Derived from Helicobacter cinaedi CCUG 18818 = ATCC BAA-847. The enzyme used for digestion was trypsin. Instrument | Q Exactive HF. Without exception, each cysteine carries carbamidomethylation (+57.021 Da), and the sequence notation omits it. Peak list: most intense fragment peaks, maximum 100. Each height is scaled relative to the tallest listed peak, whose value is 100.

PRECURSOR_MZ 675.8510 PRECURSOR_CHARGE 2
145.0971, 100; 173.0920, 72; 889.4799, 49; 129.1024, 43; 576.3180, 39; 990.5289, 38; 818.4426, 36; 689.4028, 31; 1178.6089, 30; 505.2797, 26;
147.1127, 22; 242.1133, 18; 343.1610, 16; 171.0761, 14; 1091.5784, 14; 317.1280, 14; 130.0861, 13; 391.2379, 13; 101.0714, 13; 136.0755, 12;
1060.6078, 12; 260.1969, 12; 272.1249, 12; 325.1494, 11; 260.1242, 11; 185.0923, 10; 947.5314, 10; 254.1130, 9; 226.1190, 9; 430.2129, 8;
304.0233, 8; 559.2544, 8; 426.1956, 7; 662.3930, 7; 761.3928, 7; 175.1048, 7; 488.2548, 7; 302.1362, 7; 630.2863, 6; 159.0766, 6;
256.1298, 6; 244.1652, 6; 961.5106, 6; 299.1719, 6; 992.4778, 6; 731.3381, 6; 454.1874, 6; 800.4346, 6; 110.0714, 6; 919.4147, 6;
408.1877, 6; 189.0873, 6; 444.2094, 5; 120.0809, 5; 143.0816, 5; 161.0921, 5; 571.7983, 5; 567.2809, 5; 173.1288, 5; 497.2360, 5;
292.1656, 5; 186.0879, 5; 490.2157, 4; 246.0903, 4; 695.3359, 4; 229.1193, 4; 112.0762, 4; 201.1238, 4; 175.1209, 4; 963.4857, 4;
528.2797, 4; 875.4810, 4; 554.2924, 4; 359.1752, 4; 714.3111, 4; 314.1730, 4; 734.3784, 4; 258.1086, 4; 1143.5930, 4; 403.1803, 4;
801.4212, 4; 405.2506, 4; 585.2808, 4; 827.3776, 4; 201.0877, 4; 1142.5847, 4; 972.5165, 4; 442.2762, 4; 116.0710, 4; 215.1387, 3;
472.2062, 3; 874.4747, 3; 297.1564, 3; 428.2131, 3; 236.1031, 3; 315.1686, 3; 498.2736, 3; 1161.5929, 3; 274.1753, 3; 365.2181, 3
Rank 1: TASTTAEIANMIK - very high, 99%
Modified residues: none | Formula: C56H99N15O21S | Error: +1.0 ppm | Bond coverage: 11 of 12 | From protein: Methyl-accepting chemotaxis protein (HCBAA847_0051, A0AAI8MKM9) | Residues: 435-447 | Taxon: Helicobacter cinaedi | Residues the ladder does not order: T1-A2
Matched peaks:
* 129.1024 = y1-H2O
* 130.0861 = y1-NH3
* 145.0971 = a2
* 147.1127 = y1
* 159.0766 = int. AS
* 161.0921 = int. ST-CO
* 171.0761 = int. ST-H2O
* 173.0920 = b2
* 186.0879 = int. AN
* 189.0873 = int. ST
* 201.0877 = int. AE
* 242.1133 = b3-H2O
* 246.0903 = int. NM
* 260.1242 = b3
* 260.1969 = y2
* 299.1719 = int. IAN
* 302.1362 = int. TAE
* 314.1730 = int. AEI
* 317.1280 = int. ANM
* 343.1610 = b4-H2O
* 359.1752 = int. NMI
* 391.2379 = y3
* 403.1803 = int. TTAE
* 428.2131 = int. EIAN
* 430.2129 = int. IANM
* 444.2094 = b5-H2O
* 488.2548 = y4-NH3
* 505.2797 = y4
* 576.3180 = y5
* 689.4028 = y6
* 800.4346 = y7-H2O
* 801.4212 = y7-NH3
* 818.4426 = y7
* 889.4799 = y8
* 972.5165 = y9-H2O
* 990.5289 = y9
* 1091.5784 = y10
* 1161.5929 = y11-NH3
* 1178.6089 = y11